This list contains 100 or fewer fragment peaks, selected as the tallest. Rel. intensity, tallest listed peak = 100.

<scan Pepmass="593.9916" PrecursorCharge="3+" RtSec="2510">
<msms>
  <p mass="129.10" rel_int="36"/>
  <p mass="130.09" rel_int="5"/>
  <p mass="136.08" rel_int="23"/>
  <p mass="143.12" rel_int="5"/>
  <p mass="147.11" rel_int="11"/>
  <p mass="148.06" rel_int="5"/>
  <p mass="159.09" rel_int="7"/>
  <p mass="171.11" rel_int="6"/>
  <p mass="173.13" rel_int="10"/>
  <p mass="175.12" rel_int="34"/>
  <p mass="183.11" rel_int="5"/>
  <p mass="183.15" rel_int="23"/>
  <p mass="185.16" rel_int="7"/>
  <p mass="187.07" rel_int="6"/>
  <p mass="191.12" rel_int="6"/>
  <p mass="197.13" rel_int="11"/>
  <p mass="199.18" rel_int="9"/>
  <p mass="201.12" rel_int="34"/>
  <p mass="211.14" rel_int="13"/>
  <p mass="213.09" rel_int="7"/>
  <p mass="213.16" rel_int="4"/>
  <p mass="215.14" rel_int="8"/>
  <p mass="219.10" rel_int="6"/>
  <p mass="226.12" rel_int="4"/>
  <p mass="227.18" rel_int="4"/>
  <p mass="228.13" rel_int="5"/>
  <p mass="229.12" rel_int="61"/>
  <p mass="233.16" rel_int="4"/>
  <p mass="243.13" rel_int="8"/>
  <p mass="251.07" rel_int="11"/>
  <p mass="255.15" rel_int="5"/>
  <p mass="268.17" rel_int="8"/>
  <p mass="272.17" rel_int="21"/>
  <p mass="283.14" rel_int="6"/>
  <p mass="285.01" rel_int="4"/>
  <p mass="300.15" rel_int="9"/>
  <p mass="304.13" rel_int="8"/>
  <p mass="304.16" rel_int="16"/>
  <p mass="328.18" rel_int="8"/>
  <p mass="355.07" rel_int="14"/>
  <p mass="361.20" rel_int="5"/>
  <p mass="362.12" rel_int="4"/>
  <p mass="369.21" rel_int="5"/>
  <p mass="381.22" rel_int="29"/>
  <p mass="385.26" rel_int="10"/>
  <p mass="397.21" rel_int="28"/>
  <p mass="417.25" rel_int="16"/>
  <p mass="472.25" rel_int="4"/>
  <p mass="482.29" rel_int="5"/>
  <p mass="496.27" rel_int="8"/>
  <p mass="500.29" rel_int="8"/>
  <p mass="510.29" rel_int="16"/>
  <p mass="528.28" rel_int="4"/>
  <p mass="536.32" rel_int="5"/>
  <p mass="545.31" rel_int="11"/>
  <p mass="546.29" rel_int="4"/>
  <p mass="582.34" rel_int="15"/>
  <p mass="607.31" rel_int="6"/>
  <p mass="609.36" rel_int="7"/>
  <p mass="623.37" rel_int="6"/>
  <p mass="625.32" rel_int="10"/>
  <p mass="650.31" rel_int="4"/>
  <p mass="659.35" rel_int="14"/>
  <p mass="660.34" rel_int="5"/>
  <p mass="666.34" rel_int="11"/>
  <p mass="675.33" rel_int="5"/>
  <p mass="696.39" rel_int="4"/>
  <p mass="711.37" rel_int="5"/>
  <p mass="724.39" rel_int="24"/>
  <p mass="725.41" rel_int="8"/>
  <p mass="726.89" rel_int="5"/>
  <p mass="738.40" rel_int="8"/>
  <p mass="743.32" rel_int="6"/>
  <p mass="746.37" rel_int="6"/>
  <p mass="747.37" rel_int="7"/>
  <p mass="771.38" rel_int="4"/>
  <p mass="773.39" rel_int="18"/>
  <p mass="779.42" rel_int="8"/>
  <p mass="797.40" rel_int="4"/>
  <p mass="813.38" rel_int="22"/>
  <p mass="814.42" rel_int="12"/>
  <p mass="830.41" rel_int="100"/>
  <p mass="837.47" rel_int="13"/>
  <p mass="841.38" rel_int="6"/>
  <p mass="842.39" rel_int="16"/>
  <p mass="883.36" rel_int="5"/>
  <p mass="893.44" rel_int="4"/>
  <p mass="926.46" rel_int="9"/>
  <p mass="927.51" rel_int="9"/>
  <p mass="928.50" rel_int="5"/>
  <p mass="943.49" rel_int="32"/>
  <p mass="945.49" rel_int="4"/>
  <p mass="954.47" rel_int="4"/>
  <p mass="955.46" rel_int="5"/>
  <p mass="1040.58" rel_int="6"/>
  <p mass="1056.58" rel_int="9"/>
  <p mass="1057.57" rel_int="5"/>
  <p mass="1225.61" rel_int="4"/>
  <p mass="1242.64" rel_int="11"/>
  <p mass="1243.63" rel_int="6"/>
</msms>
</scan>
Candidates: {"VEVPLGELLGNNQIER": "confident, 99%"}
Molecular formula: C77H130N22O26
Calculated monoisotopic mass: 1778.9527 Da
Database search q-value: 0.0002
Precursor neutral mass: 1778.953 Da
Order taken from the database: V1-E2, P4-L5, G6-E7
Peak labels: 175.12: y1, 304.16: y2, 417.25: y3, 545.31: y4, 659.35: y5, 773.39: y6, 830.41: y7, 943.49: y8, 472.25: y8²⁺, 1056.58: y9, 1242.64: y11, 726.89: y13²⁺, 229.12: b2, 328.18: b3, 724.39: b7, 837.47: b8, 528.28: y4-NH3, 813.38: y7-NH3, 1225.61: y11-NH3, 201.12: a2, 696.39: a7, 143.12: int(LG-CO), 171.11: int(LG), 183.15: int(PL-CO), 187.07: int(GE), 197.13: int(VP), 199.18: int(LL-CO), 211.14: int(PL), 215.14: int(EL-CO), 227.18: int(LL), 243.13: int(EL), 268.17: int(PLG), 300.15: int(LGE), 397.21: int(PLGE), 510.29: int(PLGEL), 623.37: int(PLGELL)

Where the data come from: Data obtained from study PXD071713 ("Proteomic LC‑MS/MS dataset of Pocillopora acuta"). Sample: Pocillopora acuta. The study asks which coral proteins change at the onset of metamorphosis, from swimming planula to the metamorphosis-committed settler (stage 4). Pools of larvae from distinct brooding Pocillopora acuta parent colonies were sampled at both stages to consider maternal carry-over effects. Proteins were proteolysed with trypsin. Setup: Q Exactive HF, HCD.